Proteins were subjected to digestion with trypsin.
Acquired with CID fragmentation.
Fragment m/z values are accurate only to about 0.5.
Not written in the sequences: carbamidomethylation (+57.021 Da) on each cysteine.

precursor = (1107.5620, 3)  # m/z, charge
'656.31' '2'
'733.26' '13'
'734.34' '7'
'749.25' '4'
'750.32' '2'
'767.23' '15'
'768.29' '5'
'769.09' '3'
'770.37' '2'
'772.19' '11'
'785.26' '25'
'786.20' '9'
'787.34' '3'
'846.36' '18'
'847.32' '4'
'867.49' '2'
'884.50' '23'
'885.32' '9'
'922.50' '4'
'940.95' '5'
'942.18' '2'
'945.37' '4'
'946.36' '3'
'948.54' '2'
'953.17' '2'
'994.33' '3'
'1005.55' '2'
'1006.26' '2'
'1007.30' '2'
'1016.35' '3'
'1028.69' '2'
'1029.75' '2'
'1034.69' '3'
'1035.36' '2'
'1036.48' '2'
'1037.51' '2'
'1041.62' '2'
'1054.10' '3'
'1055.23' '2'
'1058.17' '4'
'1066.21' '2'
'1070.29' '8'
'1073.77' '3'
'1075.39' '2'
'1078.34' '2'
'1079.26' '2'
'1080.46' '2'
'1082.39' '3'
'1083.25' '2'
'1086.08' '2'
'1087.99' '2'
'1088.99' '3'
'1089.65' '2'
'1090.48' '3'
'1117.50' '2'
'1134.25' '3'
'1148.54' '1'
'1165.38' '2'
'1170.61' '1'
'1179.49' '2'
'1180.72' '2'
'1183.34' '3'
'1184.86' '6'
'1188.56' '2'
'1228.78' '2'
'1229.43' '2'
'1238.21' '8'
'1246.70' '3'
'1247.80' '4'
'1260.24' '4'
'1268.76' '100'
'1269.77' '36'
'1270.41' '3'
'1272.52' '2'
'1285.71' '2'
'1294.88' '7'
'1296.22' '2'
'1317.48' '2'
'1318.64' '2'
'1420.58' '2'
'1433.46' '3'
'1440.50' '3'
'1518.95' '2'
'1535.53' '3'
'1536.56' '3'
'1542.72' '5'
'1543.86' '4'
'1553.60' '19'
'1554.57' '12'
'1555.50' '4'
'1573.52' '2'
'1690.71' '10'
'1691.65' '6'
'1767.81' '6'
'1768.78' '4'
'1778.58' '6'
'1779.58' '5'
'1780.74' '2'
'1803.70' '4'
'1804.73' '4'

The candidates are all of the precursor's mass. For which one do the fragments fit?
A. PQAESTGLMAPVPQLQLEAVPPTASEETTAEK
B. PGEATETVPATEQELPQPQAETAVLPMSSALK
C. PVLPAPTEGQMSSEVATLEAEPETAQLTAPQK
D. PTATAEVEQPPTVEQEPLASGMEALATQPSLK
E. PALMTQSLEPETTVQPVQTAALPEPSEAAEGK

B fits best.

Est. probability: 99%
Peak annotations: y7 733.26, y7 13C 734.34, b8-H2O 767.23, b8-H2O 13C 768.29, y15++ 772.19, b8 785.26, b8 13C 786.20, y8 846.36, y8 13C 847.32, y17++ 884.50, y18++ 940.95, y9 945.37, y9 13C 946.36, b23-H2O++ 1179.49, b12 1183.34, b23++ 1188.56, b24++ 1238.21, y12 1246.70, y24++ 1268.76, b14 1440.50, b15-NH3 1536.56, y15 1542.72, y15 13C 1543.86, b15 1553.60, b15 13C 1554.57, y17 1767.81, y17 13C 1768.78